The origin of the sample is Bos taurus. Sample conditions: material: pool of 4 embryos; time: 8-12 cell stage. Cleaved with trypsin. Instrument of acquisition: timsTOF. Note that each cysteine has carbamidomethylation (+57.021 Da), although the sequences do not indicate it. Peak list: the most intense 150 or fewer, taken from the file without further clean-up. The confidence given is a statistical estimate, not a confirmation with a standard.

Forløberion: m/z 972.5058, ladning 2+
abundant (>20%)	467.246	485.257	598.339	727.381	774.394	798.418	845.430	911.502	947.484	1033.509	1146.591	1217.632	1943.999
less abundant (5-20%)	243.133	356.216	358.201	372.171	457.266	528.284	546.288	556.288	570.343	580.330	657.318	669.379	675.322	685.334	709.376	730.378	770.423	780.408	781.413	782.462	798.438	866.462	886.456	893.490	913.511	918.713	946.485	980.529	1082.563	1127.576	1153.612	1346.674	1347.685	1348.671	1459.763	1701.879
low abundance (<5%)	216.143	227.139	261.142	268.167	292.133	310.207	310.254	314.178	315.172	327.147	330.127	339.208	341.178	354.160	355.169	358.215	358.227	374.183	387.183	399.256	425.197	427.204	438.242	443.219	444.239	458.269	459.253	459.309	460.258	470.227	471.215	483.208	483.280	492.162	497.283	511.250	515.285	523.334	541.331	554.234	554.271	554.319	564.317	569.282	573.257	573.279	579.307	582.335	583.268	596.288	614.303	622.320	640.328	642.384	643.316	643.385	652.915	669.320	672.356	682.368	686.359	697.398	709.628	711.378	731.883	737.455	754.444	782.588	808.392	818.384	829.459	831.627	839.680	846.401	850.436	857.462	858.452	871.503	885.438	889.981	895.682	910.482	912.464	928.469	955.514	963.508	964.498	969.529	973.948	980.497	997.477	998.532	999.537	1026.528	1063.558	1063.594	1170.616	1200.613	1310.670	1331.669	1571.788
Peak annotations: 243.133 b2, 341.178 y4-NH3, 356.216 b3, 372.171 int. ELE, 387.183 int. AVES, 457.266 a4, 458.269 a4 isotope, 459.253 y5, 467.246 b4-H2O, 485.257 b4, 546.288 y6, 570.343 a5, 580.330 b5-H2O, 598.339 b5, 657.318 y7-H2O, 675.322 y7, 709.376 b6-H2O, 727.381 b6, 730.378 y15++, 770.423 a7, 774.394 y8, 780.408 b7-H2O, 781.413 b7-H2O isotope, 798.418 b7, 845.430 y9, 893.490 b8-H2O, 911.502 b8, 928.469 y10-H2O, 946.485 y10, 963.508 prec-H2O++, 980.529 b9-H2O, 998.532 b9, 999.537 b9 isotope, 1033.509 y11, 1146.591 y12, 1170.616 b11, 1200.613 y13-NH3, 1217.632 y13, 1346.674 y14, 1347.685 y14 isotope, 1459.763 y15, 1701.879 y17, 1943.999 prec
Peptide matches:
1. ELLELEALSTAVESTGT(-18.01)AK (leaning, 80%)
Observed mass: 1942.997 Da